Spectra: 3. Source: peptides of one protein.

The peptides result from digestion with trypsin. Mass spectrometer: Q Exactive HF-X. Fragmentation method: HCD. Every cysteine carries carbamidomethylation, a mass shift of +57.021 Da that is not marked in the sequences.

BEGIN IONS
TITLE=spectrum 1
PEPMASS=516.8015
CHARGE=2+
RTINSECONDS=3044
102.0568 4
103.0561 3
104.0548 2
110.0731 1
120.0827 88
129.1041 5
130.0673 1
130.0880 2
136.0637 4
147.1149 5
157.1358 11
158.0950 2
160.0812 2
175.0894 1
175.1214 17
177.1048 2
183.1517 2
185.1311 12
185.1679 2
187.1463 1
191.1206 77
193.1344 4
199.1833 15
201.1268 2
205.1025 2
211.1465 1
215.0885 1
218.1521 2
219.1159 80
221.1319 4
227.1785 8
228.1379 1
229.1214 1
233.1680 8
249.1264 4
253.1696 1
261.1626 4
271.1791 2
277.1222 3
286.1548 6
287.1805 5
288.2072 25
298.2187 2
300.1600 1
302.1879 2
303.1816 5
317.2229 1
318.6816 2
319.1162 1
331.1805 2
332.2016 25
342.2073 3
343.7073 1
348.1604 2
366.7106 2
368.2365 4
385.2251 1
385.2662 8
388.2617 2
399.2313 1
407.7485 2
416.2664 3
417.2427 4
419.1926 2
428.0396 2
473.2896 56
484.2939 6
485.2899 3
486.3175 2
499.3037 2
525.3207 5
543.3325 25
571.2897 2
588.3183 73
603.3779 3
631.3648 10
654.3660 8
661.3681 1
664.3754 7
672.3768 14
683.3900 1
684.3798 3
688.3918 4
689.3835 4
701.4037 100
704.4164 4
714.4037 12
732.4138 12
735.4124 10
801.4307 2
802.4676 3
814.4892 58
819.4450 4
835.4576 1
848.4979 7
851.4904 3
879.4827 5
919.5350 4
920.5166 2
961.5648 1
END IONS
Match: AFILDGIQR, 99%
Identified fragments:
mz,ion
120.08,imm(F)
158.10,y1-NH3
175.12,y1
191.12,a2
199.18,int IL-CO
201.13,int LD-CO
219.12,b2
227.18,int IL
229.12,int LD
233.17,int FI-CO
261.16,int FI
286.15,y2-NH3
303.18,y2
332.20,b3
342.21,int ILD
399.23,y7-NH3^2+
407.75,y7^2+
416.27,y3
473.29,y4
571.29,y5-NH3
588.32,y5
683.39,y6-H2O
684.38,y6-NH3
701.40,y6
814.49,y7
961.56,y8
Probable second peptide in the scan: IAIAFEAVAK/2 at m/z 516.82, with y1 147.11, b2 185.13, y2 218.15, b3 298.22, y3 317.22, y4 388.26, y6 664.38, y7 735.41, y8 848.50, y9 919.54

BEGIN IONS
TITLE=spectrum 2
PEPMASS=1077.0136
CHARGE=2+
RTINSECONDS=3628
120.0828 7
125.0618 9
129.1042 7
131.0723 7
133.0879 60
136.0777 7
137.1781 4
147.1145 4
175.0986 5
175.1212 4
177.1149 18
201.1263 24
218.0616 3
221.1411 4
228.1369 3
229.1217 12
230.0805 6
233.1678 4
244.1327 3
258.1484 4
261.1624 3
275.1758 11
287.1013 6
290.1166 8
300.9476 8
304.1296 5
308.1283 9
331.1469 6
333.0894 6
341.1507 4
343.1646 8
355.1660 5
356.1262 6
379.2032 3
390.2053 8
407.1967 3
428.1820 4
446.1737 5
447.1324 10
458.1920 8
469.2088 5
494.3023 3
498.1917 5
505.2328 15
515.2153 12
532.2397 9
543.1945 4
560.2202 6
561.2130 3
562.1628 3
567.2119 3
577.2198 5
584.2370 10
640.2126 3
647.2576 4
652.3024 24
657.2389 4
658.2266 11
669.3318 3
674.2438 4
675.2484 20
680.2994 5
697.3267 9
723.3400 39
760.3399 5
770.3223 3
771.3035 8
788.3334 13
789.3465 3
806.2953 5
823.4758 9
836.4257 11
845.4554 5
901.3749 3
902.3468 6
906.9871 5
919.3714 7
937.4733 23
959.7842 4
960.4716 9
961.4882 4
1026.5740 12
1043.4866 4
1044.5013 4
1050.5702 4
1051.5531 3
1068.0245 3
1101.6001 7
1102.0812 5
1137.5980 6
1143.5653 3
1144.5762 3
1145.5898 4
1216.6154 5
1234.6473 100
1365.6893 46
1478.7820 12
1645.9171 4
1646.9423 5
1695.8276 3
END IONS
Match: DINDGCIMPSITIAFDDQK, 99%
Identified fragments:
mz,ion
120.08,imm(F)
129.10,y1-H2O
147.11,y1
201.13,a2
218.06,int GC
228.14,int IN
229.12,b2
230.08,int ND
258.15,y2-NH3
275.18,y2
287.10,int NDG
331.15,int GCI
333.09,int DGC
343.16,b3
390.21,y3
446.17,int DGCI
447.13,int NDGC
458.19,b4
498.19,b5-NH3
505.23,y4
515.22,b5
647.26,a6
652.30,y5
657.24,b6-H2O
658.23,b6-NH3
675.25,b6
723.34,y6
760.34,a7
770.32,b7-H2O
771.30,b7-NH3
788.33,b7
836.43,y7
901.37,b8-H2O
902.35,b8-NH3
919.37,b8
937.47,y8
1050.57,y9
1137.60,y10
1234.65,y11
1365.69,y12
1478.78,y13
1695.83,y15

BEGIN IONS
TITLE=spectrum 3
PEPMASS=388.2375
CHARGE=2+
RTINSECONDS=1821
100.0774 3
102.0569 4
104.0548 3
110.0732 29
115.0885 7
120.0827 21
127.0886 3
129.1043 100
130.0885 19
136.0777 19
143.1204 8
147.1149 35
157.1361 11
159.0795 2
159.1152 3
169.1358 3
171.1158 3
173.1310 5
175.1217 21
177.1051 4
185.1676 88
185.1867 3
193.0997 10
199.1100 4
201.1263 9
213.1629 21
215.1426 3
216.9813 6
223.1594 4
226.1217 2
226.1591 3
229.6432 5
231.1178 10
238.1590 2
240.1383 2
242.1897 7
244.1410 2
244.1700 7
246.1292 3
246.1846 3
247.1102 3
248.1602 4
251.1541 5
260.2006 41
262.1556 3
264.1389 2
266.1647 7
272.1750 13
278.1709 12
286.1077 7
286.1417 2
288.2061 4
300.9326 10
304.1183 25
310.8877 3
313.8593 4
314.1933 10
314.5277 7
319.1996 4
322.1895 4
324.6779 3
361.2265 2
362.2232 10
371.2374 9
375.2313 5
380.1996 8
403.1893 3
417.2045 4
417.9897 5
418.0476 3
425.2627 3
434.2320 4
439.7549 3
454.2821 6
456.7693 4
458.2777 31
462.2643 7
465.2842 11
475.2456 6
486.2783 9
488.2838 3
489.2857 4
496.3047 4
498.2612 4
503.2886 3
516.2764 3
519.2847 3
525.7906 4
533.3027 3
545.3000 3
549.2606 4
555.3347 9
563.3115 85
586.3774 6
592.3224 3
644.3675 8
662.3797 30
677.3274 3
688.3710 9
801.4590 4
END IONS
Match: IVTSDIK, 99%
Identified fragments:
mz,ion
129.10,y1-H2O
130.09,y1-NH3
147.11,y1
185.17,a2
213.16,b2
242.19,y2-H2O
260.20,y2
286.11,int TSD-H2O
304.12,int TSD
375.23,y3
403.19,int VTSD
417.20,int TSDI
462.26,y4
498.26,b5-H2O
516.28,b5
545.30,y5-H2O
563.31,y5
644.37,y6-H2O
662.38,y6

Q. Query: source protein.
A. DUF262 domain-containing protein (CNY62_09885, A0A291KHV5, Brochothrix thermosphacta).

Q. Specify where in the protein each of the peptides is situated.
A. DINDGCIMPSITIAFDDQK (57-75), AFILDGIQR (96-104), IVTSDIK (229-235).

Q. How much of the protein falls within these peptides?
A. 35 of 351 amino acid residues (10%).